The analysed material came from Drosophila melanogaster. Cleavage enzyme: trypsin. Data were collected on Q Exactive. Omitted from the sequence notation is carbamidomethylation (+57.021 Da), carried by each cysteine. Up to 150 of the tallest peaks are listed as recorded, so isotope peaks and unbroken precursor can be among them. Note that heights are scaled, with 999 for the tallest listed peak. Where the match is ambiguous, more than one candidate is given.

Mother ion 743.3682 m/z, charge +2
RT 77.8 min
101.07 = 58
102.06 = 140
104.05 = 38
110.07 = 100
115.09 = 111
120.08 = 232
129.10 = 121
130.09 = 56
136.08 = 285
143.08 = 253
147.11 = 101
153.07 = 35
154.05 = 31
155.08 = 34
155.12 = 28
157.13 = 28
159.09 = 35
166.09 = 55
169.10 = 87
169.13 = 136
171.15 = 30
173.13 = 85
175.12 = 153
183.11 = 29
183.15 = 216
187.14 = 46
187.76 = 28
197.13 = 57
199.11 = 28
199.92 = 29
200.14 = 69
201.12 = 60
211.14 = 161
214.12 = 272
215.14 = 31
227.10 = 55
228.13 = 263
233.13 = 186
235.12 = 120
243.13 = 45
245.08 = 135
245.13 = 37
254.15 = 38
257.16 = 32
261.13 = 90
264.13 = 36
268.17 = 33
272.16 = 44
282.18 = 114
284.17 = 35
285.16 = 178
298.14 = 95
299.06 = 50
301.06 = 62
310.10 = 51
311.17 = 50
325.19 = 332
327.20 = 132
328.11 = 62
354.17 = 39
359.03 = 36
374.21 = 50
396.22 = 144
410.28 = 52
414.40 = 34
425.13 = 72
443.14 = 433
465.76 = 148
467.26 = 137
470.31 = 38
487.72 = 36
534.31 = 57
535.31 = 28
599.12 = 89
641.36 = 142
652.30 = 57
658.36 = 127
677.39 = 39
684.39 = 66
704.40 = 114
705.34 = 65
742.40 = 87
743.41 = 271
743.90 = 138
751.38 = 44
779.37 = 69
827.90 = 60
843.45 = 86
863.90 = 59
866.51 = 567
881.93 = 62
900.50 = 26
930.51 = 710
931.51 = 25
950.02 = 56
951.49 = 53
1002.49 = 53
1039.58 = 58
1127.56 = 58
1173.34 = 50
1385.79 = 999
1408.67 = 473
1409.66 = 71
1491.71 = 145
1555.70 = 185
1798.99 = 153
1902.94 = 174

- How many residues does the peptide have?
  13 residues in total.

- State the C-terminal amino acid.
  R = arginine.

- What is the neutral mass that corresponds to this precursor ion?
  1484.722 Da = 2 × (m/z − 1.00728).

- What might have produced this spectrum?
  (pyro)-QSEDLPEAVVLM(ox)R
Est. probability: 0.98

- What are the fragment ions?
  {"101.07": "immonium Q", "102.06": "immonium E", "104.05": "immonium M", "175.12": "y(1)", "310.10": "b(3)-H2O", "328.11": "b(3)", "425.13": "b(4)-H2O", "443.14": "b(4)", "465.76": "y(8)(2+)", "470.31": "y(4)-CH4SO", "534.31": "y(4)", "866.51": "y(8)-CH4SO", "930.51": "y(8)", "931.51": "y(8)+i"}

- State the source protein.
  Dynein-1, subspecies f (Dhc98D, Q9VAV5), residues 2566 to 2578.

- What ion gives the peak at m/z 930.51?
  At m/z 930.51 the ion is y(8), which denotes the last 8 residues (PEAVVLMR), charge 1+.

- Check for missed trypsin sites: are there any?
  Count: 0.